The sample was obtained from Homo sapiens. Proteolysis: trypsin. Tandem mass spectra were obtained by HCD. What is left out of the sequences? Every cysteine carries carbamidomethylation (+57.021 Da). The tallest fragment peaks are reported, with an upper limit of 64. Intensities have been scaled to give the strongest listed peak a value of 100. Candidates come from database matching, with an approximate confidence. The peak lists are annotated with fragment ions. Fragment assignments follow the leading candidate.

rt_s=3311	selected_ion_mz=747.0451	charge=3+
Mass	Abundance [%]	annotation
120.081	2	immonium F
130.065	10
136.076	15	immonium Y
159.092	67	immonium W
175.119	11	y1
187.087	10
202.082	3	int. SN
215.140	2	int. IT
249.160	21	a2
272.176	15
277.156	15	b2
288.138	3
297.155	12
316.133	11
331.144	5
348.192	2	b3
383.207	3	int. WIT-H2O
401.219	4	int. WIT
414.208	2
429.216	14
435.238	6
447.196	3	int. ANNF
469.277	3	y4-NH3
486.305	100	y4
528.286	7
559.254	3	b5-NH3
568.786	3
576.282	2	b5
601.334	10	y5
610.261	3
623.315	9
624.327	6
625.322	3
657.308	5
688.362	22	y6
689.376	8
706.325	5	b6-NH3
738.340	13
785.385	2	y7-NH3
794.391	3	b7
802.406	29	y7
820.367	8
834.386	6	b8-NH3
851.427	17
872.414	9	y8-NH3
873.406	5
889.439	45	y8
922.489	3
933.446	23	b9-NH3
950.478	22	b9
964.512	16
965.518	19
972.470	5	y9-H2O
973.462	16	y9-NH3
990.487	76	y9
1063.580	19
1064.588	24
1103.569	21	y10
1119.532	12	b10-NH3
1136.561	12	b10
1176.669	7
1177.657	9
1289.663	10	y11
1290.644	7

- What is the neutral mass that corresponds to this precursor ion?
  With 1.00728 as the proton mass, (m/z − 1.00728) × 3 = 2238.113 Da.

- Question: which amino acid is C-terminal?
  R, arginine.

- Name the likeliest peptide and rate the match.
  1. IYANNFAGVWITSNSDPTIR 99%

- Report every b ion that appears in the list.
  b2, b3, b5, b7, b9 and b10.

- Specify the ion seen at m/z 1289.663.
  The peak at m/z 1289.663 belongs to y11, i.e. the last 11 residues (WITSNSDPTIR), charge 1+.